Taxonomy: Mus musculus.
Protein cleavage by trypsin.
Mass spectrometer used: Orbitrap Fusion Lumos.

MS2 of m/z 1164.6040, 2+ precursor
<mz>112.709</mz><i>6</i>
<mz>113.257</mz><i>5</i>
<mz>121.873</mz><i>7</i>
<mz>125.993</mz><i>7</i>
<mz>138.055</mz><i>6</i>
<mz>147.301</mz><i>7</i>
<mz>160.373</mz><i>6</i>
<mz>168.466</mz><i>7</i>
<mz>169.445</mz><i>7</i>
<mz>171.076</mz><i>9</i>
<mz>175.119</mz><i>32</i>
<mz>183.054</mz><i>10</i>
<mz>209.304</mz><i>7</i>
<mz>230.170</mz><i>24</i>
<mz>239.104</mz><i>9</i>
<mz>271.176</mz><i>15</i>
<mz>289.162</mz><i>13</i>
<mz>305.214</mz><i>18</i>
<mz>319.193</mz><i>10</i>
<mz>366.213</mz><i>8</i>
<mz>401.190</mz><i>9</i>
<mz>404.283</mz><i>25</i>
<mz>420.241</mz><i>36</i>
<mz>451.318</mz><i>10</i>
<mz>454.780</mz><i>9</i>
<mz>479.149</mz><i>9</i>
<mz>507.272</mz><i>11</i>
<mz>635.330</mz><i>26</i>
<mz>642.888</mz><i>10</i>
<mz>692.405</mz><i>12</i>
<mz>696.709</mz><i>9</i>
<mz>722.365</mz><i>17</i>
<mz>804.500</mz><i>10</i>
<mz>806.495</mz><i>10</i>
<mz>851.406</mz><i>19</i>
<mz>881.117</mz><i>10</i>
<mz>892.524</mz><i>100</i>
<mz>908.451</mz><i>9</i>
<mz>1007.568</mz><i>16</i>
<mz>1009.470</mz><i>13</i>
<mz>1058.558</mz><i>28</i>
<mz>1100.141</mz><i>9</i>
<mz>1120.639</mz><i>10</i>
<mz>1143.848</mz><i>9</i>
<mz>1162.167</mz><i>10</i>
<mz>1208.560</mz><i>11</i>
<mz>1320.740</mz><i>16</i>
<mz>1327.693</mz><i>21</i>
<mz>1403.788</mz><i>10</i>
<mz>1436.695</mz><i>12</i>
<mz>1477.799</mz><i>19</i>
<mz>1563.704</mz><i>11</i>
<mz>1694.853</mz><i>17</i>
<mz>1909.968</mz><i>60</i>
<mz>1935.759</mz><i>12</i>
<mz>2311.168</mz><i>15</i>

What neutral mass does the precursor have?
By the relation M = (m/z − 1.00728) × 2, M is 2327.193 Da.

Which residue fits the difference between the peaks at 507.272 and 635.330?
The observed gap, 128.058, agrees with the residue mass of glutamine (Q), 128.059.

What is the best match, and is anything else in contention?
(+304.21)-DSQSEGTAQLDSIGFSIIR
Posterior probability: 0.99

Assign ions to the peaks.
  175.119 y1+
  692.405 y6+
  892.524 y8+
  1120.639 y10+
  1477.799 y14+
  420.241 b1+
  507.272 b2+
  635.330 b3+
  722.365 b4+
  851.406 b5+
  1009.470 b7+
  1208.560 b9+
  1436.695 b11+
  271.176 y2-NH3+
  305.214 whole tag

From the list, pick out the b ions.
b1, b2, b3, b4, b5, b7, b9 and b11.

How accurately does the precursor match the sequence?
The m/z should be 1164.6038 in theory, so the error is +0.2 ppm.